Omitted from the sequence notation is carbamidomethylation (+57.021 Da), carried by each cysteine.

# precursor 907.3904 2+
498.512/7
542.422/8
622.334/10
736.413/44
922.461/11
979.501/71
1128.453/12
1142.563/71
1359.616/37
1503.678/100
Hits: {"M[+15.9949]YGSGCYGGEPFFVAR": "90%"}
Monoisotopic mass: 1812.7600 Da | Explained intensity: 90% | Cleavages seen: 5 of 15
Fragment matches: 622.33 (y5-17) | 736.41 (y6) | 979.50 (y9) | 1142.56 (y10) | 1359.62 (y12) | 1503.68 (y14)

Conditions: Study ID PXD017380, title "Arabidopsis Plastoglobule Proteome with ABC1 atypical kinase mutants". The sample analysed here came from Arabidopsis thaliana. Recorded for this sample: strain: Col-0; time: 2.5 weeks growth; medium: soil, 16 hour photoperiod. Digestion of the proteins employed trypsin. Acquired on Q Exactive.